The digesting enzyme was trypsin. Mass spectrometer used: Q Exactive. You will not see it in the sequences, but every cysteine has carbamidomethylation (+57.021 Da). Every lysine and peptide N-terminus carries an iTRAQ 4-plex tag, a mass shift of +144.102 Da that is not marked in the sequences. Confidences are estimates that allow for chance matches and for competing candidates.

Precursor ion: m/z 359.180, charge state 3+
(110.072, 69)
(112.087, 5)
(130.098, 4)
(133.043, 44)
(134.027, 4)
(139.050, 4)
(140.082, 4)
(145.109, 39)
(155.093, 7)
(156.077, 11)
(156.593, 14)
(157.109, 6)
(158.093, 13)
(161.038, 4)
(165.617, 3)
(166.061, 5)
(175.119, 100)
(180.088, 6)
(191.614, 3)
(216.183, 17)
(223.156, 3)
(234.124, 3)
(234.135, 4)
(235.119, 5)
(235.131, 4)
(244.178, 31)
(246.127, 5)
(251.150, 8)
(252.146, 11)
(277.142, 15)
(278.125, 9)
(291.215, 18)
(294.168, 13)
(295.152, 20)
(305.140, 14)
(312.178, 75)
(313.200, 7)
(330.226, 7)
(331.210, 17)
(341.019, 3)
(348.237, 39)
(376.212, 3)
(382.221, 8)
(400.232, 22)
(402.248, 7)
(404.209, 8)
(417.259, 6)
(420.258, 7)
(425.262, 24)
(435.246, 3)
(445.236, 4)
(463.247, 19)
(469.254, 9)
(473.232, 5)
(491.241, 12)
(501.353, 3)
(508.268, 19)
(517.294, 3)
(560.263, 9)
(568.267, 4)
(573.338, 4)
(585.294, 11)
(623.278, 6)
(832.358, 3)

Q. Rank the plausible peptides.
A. VSCCIHR - 0.99

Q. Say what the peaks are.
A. H immonium 110.072 | R-NH3 immonium 112.087 | C(cam) immonium 133.043 | cleaved tag 145.109 | y2++ 156.593 | y1-H2O 157.109 | y1-NH3 158.093 | y1 175.119 | a1 216.183 | int IH-CO 223.156 | b1 244.178 | int IH 251.150 | y6+++ 278.125 | y2-H2O 294.168 | y2-NH3 295.152 | y2 312.178 | b2-H2O 313.200 | b2 331.210 | y3 425.262 | a3 463.247 | b3-H2O 473.232 | b3 491.241 | y4-NH3 568.267 | y4 585.294 | y6 832.358